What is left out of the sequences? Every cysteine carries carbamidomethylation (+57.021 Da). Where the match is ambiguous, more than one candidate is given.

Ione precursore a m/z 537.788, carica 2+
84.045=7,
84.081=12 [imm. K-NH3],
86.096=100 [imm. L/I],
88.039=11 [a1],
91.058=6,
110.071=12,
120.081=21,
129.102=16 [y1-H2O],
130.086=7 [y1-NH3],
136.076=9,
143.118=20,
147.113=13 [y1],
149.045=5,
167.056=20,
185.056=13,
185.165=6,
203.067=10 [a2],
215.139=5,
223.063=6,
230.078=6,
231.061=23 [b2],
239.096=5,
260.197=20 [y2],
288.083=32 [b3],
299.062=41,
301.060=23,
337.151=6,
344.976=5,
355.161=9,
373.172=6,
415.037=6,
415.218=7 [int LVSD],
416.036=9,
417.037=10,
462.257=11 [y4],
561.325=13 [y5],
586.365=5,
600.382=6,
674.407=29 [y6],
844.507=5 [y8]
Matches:
1. DDGILVSDLK | near certain
Elemental formula: C46H79N11O18
Monoisotopic mass: 1073.5605 Da
Backbone bonds with an ion: 7 of 9
Measured neutral mass: 1073.561 Da
Residues whose order the peaks leave open: S7-D8

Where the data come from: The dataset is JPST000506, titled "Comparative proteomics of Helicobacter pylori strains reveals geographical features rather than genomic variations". Conditions of this sample: organism: Helicobacter pylori. The peptides result from digestion with trypsin.